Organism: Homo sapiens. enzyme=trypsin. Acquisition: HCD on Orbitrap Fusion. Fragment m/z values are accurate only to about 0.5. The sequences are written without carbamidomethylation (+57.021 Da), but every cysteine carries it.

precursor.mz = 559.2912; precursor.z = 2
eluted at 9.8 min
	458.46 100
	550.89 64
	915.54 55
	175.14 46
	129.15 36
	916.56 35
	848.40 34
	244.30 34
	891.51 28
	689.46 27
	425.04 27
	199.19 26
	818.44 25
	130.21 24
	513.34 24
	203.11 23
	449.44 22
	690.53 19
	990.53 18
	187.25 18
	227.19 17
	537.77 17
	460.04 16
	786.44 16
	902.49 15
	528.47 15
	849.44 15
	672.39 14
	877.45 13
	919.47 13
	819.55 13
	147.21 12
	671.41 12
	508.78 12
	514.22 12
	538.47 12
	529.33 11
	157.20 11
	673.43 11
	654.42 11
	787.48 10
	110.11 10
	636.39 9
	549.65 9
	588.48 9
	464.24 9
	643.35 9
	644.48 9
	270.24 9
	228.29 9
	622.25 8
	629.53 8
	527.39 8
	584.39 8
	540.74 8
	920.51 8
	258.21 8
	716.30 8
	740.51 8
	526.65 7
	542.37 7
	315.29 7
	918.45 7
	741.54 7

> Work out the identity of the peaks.
* 147.21 = y1
* 244.30 = y2
* 315.29 = y3
* 588.48 = y6
* 689.46 = y7
* 818.44 = y8
* 915.54 = y9
* 458.46 = y9²⁺
* 508.78 = y10²⁺
* 203.11 = b2
* 129.15 = y1-H2O
* 227.19 = y2-NH3
* 671.41 = y7-H2O
* 672.39 = y7-NH3
* 175.14 = a2
* 819.55 = y8 13C
* 916.56 = y9 13C

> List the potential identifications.
1. TTPETTTAAPK - 0.99

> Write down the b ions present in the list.
b2.

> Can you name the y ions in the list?
y1, y2, y3, y6, y7, y8, y9 and y10.